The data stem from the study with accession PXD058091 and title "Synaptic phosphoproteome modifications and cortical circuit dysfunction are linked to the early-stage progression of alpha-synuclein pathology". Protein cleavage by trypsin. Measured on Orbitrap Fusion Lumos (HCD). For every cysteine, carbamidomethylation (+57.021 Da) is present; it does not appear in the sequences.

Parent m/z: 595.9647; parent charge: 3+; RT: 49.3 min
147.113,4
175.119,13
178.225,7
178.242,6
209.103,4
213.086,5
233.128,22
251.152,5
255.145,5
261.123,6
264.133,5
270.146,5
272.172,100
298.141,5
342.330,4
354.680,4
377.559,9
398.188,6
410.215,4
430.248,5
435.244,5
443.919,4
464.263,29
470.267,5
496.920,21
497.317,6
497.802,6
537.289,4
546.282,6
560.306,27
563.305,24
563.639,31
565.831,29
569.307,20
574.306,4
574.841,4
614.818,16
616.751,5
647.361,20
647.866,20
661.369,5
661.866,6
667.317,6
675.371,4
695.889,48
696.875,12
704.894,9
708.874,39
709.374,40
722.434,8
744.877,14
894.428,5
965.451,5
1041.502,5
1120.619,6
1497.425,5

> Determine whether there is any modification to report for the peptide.
Yes. Mods: cyclisation to pyroglutamate on the N-terminus and phosphorylation on S13.

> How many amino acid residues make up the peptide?
Residue count: 15.

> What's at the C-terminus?
Arginine, written R.

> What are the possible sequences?
[-17.0265]-QSVPYHQAALLRS[+79.9663]PR
Confidence: confident

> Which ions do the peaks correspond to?
y1	175.119
internal PY-CO	233.128
y2-NH3	255.145
internal PY	261.123
a3	270.146
y2	272.172
b3	298.141
y5^2	354.680
y12^3	496.920
y9-H2O^2	537.289
y9^2	546.282
precursor-H3PO4^3	563.305
precursor-H3PO4^3 M+1	563.639
y10-H3PO4^2	565.831
y10^2	614.818
y11-H3PO4^2	647.361
y11-H3PO4^2 M+1	647.866
y12-H3PO4^2	695.889
b13-H3PO4^2	708.874
b13-H3PO4^2 M+1	709.374
y12^2	744.877
b8	894.428
b9	965.451